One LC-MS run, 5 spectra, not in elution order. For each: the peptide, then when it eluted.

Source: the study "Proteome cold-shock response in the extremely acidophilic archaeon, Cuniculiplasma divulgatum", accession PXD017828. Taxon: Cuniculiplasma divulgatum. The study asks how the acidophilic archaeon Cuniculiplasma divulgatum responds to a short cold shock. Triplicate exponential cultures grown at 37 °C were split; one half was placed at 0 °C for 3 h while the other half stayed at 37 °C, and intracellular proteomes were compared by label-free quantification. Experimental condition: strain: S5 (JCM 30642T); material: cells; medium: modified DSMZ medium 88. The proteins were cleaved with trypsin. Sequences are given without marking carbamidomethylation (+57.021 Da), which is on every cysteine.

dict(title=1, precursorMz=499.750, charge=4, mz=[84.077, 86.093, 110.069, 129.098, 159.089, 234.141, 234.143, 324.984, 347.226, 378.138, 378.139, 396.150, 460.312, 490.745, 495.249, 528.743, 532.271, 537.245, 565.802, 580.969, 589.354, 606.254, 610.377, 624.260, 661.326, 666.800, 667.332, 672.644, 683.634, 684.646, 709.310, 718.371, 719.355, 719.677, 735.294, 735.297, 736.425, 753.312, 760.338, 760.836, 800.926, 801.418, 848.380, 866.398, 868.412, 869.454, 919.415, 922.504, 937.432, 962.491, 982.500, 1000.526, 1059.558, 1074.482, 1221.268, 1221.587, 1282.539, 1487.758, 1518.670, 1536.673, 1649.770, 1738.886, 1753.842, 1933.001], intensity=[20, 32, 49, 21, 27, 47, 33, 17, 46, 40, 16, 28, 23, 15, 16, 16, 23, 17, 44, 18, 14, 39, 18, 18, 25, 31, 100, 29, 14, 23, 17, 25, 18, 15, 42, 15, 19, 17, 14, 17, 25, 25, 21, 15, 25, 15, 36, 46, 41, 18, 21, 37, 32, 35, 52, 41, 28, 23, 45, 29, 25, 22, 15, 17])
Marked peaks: 234.14 -> y2 | 347.23 -> y3 | 460.31 -> y4 | 589.35 -> y5 | 736.43 -> y6 | 922.50 -> y7 | 1059.56 -> y8 | 565.80 -> y9(2+) | 1487.76 -> y12 | 800.93 -> y13(2+) | 869.45 -> y14(2+) | 396.15 -> b3 | 624.26 -> b5 | 753.31 -> b6 | 866.40 -> b7 | 937.43 -> b8 | 1074.48 -> b9 | 1536.67 -> b12 | 1649.77 -> b13 | 378.14 -> b3-H2O | 606.25 -> b5-H2O | 735.29 -> b6-H2O | 848.38 -> b7-H2O | 919.42 -> b8-H2O | 528.74 -> b9-H2O(2+) | 1518.67 -> b12-H2O | 495.25 -> precursor-H2O(4+) | 110.07 -> Imm-H | 159.09 -> Imm-W
Suggested sequence: EEHLDEIAHWFEILSK (confidence 0.99)
RT: 80.5 min

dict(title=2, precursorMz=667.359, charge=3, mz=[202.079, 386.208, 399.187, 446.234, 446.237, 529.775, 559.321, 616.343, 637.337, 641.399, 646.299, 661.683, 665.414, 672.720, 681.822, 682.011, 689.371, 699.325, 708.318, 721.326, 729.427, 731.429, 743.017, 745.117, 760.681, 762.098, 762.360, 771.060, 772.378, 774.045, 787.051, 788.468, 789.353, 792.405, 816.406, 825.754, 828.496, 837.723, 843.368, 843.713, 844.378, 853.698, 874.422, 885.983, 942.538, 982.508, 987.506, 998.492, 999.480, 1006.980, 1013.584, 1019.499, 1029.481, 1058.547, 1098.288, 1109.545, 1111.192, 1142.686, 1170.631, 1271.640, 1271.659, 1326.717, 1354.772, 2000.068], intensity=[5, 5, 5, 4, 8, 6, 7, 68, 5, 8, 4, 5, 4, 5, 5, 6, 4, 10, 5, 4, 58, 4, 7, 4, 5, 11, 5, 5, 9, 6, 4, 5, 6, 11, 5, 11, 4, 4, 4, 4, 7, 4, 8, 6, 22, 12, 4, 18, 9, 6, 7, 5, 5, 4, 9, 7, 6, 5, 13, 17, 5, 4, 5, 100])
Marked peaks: 446.24 -> y4 | 559.32 -> y5 | 616.34 -> y6 | 729.43 -> y7 | 828.50 -> y8 | 942.54 -> y9 | 1013.58 -> y10 | 1354.77 -> y13 | 646.30 -> b6 | 874.42 -> b8 | 987.51 -> b9 | 1058.55 -> b10 | 1271.64 -> b12 | 661.68 -> precursor-NH3(3+) | 2000.07 -> precursor
Suggested sequence: TTTNDIVEIANVLGIEAAR (confidence 0.99)
RT: 79.5 min

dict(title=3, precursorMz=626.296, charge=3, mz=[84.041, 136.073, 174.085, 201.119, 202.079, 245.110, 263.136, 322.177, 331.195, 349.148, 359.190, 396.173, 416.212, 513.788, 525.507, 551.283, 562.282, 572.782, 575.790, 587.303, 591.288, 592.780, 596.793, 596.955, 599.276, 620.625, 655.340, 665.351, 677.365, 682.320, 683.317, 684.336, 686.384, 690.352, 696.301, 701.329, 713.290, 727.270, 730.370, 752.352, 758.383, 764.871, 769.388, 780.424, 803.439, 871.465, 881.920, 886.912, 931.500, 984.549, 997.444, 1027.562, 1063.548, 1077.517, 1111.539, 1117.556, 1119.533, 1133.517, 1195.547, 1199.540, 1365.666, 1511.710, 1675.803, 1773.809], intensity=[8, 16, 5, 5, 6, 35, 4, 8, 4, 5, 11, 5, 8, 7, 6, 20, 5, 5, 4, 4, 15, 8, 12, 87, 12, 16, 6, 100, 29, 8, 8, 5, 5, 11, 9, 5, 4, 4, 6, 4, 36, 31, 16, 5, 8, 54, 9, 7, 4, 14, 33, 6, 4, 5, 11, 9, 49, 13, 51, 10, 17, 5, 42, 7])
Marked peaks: 331.20 -> y3 | 587.30 -> y5 | 686.38 -> y6 | 562.28 -> y9(2+) | 1365.67 -> y12 | 764.87 -> y13(2+) | 1675.80 -> y14 | 881.92 -> y15(2+) | 202.08 -> b2 | 349.15 -> b3 | 1511.71 -> y13-NH3 | 174.09 -> a2 | 620.63 -> precursor-NH3(3+) | 136.07 -> Imm-Y
Suggested sequence: NSFYGANHNWVQQSPK (confidence 0.99)
RT: 47.6 min

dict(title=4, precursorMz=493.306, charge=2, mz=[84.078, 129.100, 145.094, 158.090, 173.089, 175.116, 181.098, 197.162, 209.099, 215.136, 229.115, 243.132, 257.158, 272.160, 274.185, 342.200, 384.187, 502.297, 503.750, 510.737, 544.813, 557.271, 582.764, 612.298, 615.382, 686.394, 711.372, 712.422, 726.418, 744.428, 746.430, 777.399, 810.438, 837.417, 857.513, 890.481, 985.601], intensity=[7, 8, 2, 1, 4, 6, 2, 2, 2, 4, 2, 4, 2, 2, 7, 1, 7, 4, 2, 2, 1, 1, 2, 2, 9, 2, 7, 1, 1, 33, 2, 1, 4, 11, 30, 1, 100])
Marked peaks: 175.12 -> y1 | 274.19 -> y2 | 502.30 -> y4 | 615.38 -> y5 | 744.43 -> y6 | 857.51 -> y7 | 712.42 -> b6 | 158.09 -> y1-NH3 | 257.16 -> y2-NH3 | 726.42 -> y6-H2O | 985.60 -> precursor | 342.20 -> int(EIV)
Suggested sequence: KLEIVEVR (confidence 0.99)
RT: 44.6 min

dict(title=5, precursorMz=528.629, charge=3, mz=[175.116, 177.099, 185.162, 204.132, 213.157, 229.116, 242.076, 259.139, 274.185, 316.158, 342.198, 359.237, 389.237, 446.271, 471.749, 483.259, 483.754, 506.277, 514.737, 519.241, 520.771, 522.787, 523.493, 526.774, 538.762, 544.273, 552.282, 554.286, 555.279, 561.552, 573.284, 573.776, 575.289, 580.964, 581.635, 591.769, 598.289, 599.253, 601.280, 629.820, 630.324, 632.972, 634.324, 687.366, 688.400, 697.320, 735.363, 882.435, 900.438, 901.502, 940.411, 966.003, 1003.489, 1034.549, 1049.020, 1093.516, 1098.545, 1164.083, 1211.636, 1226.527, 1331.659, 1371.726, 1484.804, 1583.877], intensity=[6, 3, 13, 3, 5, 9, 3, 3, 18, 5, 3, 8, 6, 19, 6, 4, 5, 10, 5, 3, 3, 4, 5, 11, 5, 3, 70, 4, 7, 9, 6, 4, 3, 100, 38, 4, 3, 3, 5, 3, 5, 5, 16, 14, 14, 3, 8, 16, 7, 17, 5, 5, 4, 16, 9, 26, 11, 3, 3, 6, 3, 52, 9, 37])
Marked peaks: 175.12 -> y1 | 274.19 -> y2 | 575.29 -> y5 | 1003.49 -> y9 | 629.82 -> y11(2+) | 1371.73 -> y12 | 1484.80 -> y13 | 213.16 -> b2 | 446.27 -> b8-NH3(2+) | 185.16 -> a2 | 1583.88 -> precursor
Suggested sequence: VILVRPETTADDVR (confidence 0.99)
RT: 46.1 min